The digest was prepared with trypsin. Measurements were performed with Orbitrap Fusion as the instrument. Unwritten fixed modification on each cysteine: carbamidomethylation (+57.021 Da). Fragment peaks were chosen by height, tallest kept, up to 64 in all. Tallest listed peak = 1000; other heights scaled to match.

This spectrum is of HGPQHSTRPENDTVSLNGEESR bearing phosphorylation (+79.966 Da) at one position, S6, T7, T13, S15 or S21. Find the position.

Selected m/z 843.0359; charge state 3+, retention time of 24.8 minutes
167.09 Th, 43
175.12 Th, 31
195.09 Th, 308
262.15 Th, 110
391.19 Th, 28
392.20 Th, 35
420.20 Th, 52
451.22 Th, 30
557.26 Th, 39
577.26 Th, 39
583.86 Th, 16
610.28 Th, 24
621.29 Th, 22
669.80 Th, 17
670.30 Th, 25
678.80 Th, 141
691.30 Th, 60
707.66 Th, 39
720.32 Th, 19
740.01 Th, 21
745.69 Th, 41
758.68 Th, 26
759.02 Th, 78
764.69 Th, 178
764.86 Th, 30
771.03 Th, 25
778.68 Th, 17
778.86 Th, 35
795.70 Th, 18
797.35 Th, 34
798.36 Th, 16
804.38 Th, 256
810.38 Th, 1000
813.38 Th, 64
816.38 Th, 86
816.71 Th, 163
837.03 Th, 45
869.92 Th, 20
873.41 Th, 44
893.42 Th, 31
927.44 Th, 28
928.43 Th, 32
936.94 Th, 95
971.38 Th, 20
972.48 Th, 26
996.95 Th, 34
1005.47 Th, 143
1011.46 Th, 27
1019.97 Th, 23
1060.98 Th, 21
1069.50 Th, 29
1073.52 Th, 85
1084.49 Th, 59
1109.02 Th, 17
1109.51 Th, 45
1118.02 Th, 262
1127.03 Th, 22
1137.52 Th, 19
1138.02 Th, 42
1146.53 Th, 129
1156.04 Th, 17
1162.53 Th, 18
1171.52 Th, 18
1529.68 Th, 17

There is a fit between b14^2+ at 778.86 and y8 at 971.38 and S15, and none between b14^2+ at 778.86 and y8 at 971.38 and T13. y2 at 262.15, y6 at 691.30 and y7 at 804.38 can be explained by S15 but not by S21. Evidence: b8^2+ at 451.22, b12^2+ at 678.80 and b14^2+ at 778.86. Fits S15. Does not fit T7. The site is S15, and the peptide is written HGPQHSTRPENDTVS[Phospho]LNGEESR.

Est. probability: 0.99
Peak labels: a2 167.09, y1 175.12, b2 195.09, y2 262.15, y3 391.19, a4 392.20, b4 420.20, b8^2+ 451.22, b5 557.26, y5 577.26, b11^2+ 621.29, b12-H2O^2+ 669.80, b12-NH3^2+ 670.30, b12^2+ 678.80, y6 691.30, b13-H2O^2+ 720.32, b14^2+ 778.86, y21^3+ 797.35, y7 804.38, precursor-H3PO4^3+ 810.38, b15-H3PO4^2+ 813.38, precursor-H2O^3+ 837.03, b16-H3PO4^2+ 869.92, y8-H3PO4 873.41, y16-H3PO4^2+ 893.42, y17-H3PO4^2+ 936.94, y8 971.38, y9-H3PO4 972.48, y18-H3PO4^2+ 1005.47, b19-H3PO4^2+ 1019.97, y19-H3PO4^2+ 1069.50, y10-H3PO4 1073.52, b20-H3PO4^2+ 1084.49, b10-H2O 1109.51, y20-H3PO4^2+ 1118.02, y21-H3PO4^2+ 1146.53